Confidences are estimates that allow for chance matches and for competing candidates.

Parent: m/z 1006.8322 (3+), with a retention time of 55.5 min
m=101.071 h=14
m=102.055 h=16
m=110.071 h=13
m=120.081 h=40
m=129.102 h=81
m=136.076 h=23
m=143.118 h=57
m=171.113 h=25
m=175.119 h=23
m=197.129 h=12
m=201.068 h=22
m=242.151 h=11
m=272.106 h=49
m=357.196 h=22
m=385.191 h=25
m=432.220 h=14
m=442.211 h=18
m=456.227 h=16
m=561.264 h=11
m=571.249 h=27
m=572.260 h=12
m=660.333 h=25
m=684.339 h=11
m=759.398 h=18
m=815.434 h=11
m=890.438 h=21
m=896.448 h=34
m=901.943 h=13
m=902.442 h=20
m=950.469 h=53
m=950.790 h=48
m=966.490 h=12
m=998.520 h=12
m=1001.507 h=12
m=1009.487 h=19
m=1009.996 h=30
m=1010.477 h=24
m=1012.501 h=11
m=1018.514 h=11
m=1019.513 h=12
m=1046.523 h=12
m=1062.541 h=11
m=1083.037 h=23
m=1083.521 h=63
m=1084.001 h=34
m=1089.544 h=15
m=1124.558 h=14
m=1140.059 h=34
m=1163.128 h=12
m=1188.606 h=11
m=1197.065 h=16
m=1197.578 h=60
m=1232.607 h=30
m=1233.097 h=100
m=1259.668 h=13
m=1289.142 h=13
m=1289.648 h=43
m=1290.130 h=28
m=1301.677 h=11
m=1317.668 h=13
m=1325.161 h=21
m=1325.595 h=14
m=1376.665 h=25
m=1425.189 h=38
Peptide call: GIPCAIADIFSQGGEGGKDLAQMVVEAADR
Certainty: secure
Mods: none | Chemical formula: C128H208N36O44S2 | Precursor error: +5.3 ppm | Explained intensity: 38% | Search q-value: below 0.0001 | Taxon: Akkermansia muciniphila | Precursor neutral mass: 3017.475 Da | Residues whose order the peaks leave open: G1-I2, P3-A5, D8-I9, S11-Q12, G13-K18, D19-L20, A27-D29
Peak annotations: y1 at 175.119 | y4 at 432.220 | y5 at 561.264 | y6 at 660.333 | y7 at 759.398 | y8 at 890.438 | y9 at 1018.514 | y10 at 1089.544 | y12 at 1317.668 | y18++ at 901.943 | y20++ at 1009.487 | y21++ at 1083.037 | y23++ at 1197.065 | y24++ at 1232.607 | y25++ at 1289.142 | b2 at 171.113 | b5 at 442.211 | b10 at 1001.507 | a2 at 143.118 | int. PCA at 272.106 | int. IPCA at 385.191 | int. PCAIA at 456.227 | imm(Q) at 101.071 | imm(E) at 102.055 | imm(F) at 120.081 | y18++ iso1 at 902.442 | y20++ iso1 at 1009.996 | y9 iso1 at 1019.513

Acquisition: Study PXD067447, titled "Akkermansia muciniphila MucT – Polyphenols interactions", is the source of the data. The sample was sourced from Akkermansia muciniphila ATCC BAA-835. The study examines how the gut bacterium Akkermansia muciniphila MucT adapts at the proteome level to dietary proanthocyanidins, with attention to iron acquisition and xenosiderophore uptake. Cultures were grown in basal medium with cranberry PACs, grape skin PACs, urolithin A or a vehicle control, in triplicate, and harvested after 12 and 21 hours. Digestion enzyme: trypsin. Instrument: Orbitrap Exploris 480, HCD.